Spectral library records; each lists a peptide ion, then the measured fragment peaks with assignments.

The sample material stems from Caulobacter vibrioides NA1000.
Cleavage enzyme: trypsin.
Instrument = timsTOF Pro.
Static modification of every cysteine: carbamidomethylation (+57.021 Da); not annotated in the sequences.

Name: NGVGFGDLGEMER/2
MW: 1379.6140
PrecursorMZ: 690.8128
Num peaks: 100
214.123 25
242.150 18
247.083 29
253.125 20 b3-H2O
254.113 43 b3-NH3
260.149 20
262.118 32 int. GFG
271.120 34
271.141 213 b3
274.117 41
283.139 30
286.150 22 y2-H2O
312.131 22
312.145 23
328.157 173 b4
334.147 18
342.219 21
343.181 64
356.170 20
368.199 21
373.190 76
378.148 29
406.149 25
428.227 27
430.209 134
435.201 54 y3
436.220 38
447.224 44
455.298 19
458.208 39 b5-NH3
475.229 69 b5
482.197 23
487.230 35
502.788 25
505.209 25
514.235 28 b6-H2O
515.220 31 b6-NH3
518.211 20
518.903 28
527.237 72 y9++
538.237 23
540.200 26
543.222 27
547.247 54
547.738 26
555.753 28 y10++
556.247 51
563.308 25
564.247 37 y4
566.250 20
587.759 19
601.260 20
617.331 23
621.240 66
621.266 330 y5
629.269 45 b7-H2O
630.252 20 b7-NH3
630.287 34
631.282 25
633.774 30
640.782 20
646.317 31
647.269 24 b7
653.369 21
664.841 27
666.303 20
670.885 27
671.258 23
683.361 20
726.321 31
726.420 144
729.395 24
734.352 311 y6
736.345 99
744.332 21
764.425 22
784.398 21
831.394 20
849.374 223 y7
853.370 28
906.350 53
906.394 480 y8
916.376 23
926.506 42
956.502 20
959.551 21
1037.436 22
1042.573 19
1053.447 22
1053.474 174 y9
1110.483 999 y10
1111.445 61
1120.457 27
1209.555 97 y11
1211.554 23
1276.576 35
1344.591 84
1362.614 297
1379.737 88
1380.625 252 precursor
ID confidence: 99%

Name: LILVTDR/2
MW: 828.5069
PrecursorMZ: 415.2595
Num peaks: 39
199.175 35
212.101 44
274.123 35
294.149 53
332.159 37
347.164 39
348.170 41
357.151 35
373.182 46 y3-H2O
374.168 49 y3-NH3
376.184 68
391.197 291 y3
402.215 28
472.256 59 y4-H2O
473.236 81 y4-NH3
490.206 40
490.262 593 y4
507.257 29
507.282 40
552.242 29
569.291 25
575.322 54
587.325 14
603.313 144
603.345 999 y5
605.358 245
608.507 19
609.328 46
610.321 29
616.376 39
635.390 25
645.371 27
654.401 14
672.415 35
681.363 31
683.291 46
687.374 33
715.433 137
743.412 52
ID confidence: 95%